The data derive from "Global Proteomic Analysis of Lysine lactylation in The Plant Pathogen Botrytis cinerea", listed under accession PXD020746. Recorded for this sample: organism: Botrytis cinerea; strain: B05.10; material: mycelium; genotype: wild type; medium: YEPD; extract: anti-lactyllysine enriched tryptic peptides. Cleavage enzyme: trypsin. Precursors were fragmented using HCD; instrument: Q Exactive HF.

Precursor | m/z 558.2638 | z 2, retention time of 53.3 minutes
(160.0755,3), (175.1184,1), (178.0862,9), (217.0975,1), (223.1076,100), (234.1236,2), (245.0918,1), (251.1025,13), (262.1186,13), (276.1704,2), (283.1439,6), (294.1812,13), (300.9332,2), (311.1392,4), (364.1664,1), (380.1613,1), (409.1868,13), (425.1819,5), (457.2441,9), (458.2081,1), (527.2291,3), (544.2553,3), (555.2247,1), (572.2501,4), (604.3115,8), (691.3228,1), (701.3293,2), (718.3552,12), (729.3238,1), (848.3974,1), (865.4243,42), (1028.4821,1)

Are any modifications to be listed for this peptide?
No modification to report.

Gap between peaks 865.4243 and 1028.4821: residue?
They sit 163.0578 apart, and that matches tyrosine (Y) (residue mass 163.0633).

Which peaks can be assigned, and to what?
* 294.1812 = y2
* 457.2441 = y3
* 604.3115 = y4
* 718.3552 = y5
* 865.4243 = y6
* 1028.4821 = y7
* 251.1025 = b2
* 276.1704 = y2-H2O
* 701.3293 = y5-NH3
* 848.3974 = y6-NH3
* 380.1613 = b3-H2O
* 223.1076 = a2
* 234.1236 = int. FN-CO
* 262.1186 = int. FN
* 283.1439 = int. YF-CO
* 311.1392 = int. YF
* 409.1868 = int. FNF
* 425.1819 = int. YFN
* 458.2081 = int. FYF
* 572.2501 = int. YFNF

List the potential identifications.
SYFNFYFK
ID confidence: 99%
Other contenders: none found